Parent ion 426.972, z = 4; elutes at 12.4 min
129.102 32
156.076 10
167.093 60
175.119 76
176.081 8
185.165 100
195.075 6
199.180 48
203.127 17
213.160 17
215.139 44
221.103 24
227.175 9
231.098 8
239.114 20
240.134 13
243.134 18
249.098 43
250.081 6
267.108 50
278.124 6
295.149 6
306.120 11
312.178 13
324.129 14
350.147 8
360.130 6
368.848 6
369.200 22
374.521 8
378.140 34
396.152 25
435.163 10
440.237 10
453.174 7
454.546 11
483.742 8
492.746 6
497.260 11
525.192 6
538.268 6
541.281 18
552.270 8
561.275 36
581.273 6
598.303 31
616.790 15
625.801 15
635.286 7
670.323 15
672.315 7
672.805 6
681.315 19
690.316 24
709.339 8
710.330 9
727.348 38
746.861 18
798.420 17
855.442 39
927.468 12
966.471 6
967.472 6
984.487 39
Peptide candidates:
* VLLEEHEKETQH[Carbamidomethyl]R 35%
* VLLEEHEKE[Carbamidomethyl]TQHR 30%
* other 35%
Peak assignments (first sequence):
129.102 32 ?
156.076 10 ?
167.093 60 ?
175.119 76 y1
176.081 8 ?
185.165 100 a2
195.075 6 ?
199.180 48 int LL-CO
203.127 17 ?
213.160 17 b2
215.139 44 int LE-CO
221.103 24 ?
227.175 9 int LL
231.098 8 int ET
239.114 20 int EH-CO
240.134 13 ?
243.134 18 int LE
249.098 43 int EH-H2O
250.081 6 ?
267.108 50 int EH
278.124 6 ?
295.149 6 ?
306.120 11 ?
312.178 13 ?
324.129 14 ?
350.147 8 ?
360.130 6 ?
368.848 6 ?
369.200 22 y2
374.521 8 y8^3+
378.140 34 int EEH-H2O
396.152 25 int EEH
435.163 10 ?
440.237 10 ?
453.174 7 ?
454.546 11 ?
483.742 8 y7-H2O^2+
492.746 6 y7^2+
497.260 11 y3
525.192 6 int EEHE
538.268 6 ?
541.281 18 ?
552.270 8 y8-H2O^2+
561.275 36 y8^2+
581.273 6 y4-NH3
598.303 31 y4
616.790 15 y9-H2O^2+
625.801 15 y9^2+
635.286 7 ?
670.323 15 ?
672.315 7 ?
672.805 6 ?
681.315 19 y10-H2O^2+
690.316 24 y10^2+
709.339 8 y5-H2O
710.330 9 ?
727.348 38 y5
746.861 18 y11^2+
798.420 17 ?
855.442 39 y6
927.468 12 ?
966.471 6 y7-H2O
967.472 6 y7-H2O iso1
984.487 39 y7

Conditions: Protease: trypsin. Fragmented by HCD.